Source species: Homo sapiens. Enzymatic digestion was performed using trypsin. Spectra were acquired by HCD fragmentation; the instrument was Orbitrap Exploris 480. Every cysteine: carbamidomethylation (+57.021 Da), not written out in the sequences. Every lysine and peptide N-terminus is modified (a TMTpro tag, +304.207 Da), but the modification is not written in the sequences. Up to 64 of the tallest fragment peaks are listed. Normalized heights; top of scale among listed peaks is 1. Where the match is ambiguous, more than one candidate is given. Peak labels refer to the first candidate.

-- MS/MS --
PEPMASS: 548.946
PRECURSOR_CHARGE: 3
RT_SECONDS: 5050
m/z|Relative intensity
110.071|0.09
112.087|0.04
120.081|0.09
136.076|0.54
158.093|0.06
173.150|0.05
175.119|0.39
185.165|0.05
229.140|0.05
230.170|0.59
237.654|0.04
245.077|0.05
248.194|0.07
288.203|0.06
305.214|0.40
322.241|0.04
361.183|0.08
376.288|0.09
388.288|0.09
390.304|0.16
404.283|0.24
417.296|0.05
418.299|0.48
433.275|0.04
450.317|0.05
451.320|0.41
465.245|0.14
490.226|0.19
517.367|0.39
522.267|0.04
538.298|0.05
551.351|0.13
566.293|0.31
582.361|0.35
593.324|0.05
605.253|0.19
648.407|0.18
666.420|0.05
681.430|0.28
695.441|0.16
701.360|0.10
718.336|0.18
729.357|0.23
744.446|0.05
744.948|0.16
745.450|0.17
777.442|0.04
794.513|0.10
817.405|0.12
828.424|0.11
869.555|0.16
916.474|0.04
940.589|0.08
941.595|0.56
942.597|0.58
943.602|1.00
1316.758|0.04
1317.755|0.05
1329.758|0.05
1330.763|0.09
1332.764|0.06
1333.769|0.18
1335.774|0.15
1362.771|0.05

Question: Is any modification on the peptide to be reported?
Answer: No, none to report.

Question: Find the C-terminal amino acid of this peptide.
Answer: R, that is, arginine.

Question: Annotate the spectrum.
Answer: 175.119 -> y1 +R | 361.183 -> y3 +AD | 490.226 -> y4 +E | 605.253 -> y5 +D | 718.336 -> y6 +L | 817.405 -> y7 +V | 916.474 -> y8 +V | 465.245 -> b1 +C | 566.293 -> b2 +T | 729.357 -> b3 +Y | 828.424 -> b4 +V | 158.093 -> y1-NH3 | 538.298 -> a2 | 701.360 -> a3 | 112.087 -> R-NH3 immonium | 136.076 -> Y immonium | 305.214 -> whole tag

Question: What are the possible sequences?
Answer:
#1 CTYVVLDEADR, 0.99

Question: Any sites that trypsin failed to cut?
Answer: Missed cleavages: none.

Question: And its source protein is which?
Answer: Probable ATP-dependent RNA helicase DDX23 (DDX23, Q9BUQ8), residues 543 to 553.

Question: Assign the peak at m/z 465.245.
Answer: Ion b1 is the peak at m/z 465.245: the first residue (C), charge 1+.

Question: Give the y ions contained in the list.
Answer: y1, y3, y4, y5, y6, y7 and y8.